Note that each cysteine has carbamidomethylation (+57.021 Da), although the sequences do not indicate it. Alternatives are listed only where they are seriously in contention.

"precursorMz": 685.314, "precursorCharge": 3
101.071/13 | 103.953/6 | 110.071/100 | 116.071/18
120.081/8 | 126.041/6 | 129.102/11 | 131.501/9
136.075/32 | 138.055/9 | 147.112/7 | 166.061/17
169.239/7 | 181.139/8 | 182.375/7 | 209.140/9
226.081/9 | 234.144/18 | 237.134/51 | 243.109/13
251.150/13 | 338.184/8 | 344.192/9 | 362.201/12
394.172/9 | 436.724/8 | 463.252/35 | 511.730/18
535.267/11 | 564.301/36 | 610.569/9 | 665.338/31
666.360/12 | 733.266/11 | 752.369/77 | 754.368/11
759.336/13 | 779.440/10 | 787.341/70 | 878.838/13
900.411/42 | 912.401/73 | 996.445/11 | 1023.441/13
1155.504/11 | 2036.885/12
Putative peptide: VHTGGYN[+0.9840]GLNQCSTTTQSK
Estimated probability: 99%
Could also be: nothing close
Matched intensity: 76%; Cleavages seen: 12 of 18; Precursor neutral mass: 2052.920 Da
Peak assignments: y1 = 147.11, y2 = 234.14, y3 = 362.20, y4 = 463.25, y5 = 564.30, y6 = 665.34, y7 = 752.37, y8 = 912.40, b2 = 237.13, b3 = 338.18, b8 = 787.34, b8^2+ = 394.17, b9 = 900.41, y1-H2O = 129.10, y3-H2O = 344.19, y9-NH3 = 1023.44, y9-H2O^2+ = 511.73, b10-H2O = 996.45, a2 = 209.14, a8 = 759.34, internal NQ = 243.11, imm Q = 101.07, imm H = 110.07, imm Y = 136.08

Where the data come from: The sample under study is from Homo sapiens. Sample details: material: cultured cells; method: SILAC triplex (light, medium, heavy), Q Exactive HCD DDA; mixed cell types: embryonic stem cells, embryonic stem cell-derived MSC, bone marrow-derived MSC; extract: nuclear protein fraction; fraction: 8. The protease used was trypsin. Frag. method: HCD.